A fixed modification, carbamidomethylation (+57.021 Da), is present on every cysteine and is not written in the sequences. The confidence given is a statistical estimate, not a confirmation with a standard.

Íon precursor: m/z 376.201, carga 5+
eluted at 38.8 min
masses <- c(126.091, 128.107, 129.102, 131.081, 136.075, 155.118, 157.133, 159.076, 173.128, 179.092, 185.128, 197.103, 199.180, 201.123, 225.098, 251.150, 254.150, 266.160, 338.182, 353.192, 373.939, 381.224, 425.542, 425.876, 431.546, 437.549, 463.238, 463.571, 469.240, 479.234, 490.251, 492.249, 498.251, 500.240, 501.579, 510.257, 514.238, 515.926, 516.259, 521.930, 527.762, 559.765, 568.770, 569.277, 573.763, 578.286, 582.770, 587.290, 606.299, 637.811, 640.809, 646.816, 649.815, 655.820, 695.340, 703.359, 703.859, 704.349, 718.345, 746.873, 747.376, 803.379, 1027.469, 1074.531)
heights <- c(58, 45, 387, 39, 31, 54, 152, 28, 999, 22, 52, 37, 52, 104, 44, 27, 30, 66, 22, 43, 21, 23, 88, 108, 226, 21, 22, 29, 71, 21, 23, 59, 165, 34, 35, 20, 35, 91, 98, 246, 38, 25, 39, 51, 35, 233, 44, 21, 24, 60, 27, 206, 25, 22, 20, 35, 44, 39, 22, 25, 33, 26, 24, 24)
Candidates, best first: no confident match
Neutral mass: 1875.969 Da

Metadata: Proteins were proteolysed with trypsin. Mass spectrometer Orbitrap Exploris 480, fragmentation HCD.